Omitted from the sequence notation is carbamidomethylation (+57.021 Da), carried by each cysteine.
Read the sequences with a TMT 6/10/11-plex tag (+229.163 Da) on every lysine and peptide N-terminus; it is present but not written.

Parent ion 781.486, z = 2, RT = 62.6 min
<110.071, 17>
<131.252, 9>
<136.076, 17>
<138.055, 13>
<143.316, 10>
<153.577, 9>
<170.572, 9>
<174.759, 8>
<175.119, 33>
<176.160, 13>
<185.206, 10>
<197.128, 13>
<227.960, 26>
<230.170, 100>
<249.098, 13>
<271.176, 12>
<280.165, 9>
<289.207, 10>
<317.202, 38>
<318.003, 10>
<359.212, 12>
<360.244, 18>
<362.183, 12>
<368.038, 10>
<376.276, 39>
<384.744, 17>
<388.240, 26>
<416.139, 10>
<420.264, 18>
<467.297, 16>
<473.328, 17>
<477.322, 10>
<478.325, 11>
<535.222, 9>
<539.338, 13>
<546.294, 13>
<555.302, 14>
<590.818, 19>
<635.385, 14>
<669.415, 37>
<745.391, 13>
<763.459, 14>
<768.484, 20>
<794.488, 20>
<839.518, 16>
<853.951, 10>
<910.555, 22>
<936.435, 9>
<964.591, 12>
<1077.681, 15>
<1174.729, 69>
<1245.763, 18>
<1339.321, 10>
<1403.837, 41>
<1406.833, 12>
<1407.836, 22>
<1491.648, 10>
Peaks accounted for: 175.119 = y1+, 794.488 = y8+, 964.591 = y10+, 1077.681 = y11+, 539.338 = y11++, 1174.729 = y12+, 1245.763 = y13+, 317.202 = b1+, 388.240 = b2+, 669.415 = b5+, 768.484 = b6+, 839.518 = b7+, 910.555 = b8+, 271.176 = y2-NH3+, 467.297 = y4-NH3+, 635.385 = y6-NH3+, 289.207 = a1+, 360.244 = a2+, 230.170 = cleaved tag
Possible peptides:
* SAPLAVAAPAPVLR 99%
Explained intensity: 49% | Backbone bonds with an ion: 9 of 13 | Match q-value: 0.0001 | Species: Drosophila melanogaster | Order not fixed by the main ion series: P9-L13

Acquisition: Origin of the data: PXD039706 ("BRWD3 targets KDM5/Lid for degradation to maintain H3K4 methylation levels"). The biological source of the sample is Drosophila melanogaster. Experimental condition: material: embryos; time: 18-24 h after egg laying; extract: anti-HA immunoprecipitation; mixed conditions: BRWD3-HA IP and Oregon-R control IP, 3 replicates each. Digest: trypsin. Note that the data were acquired on Orbitrap Fusion with HCD fragmentation.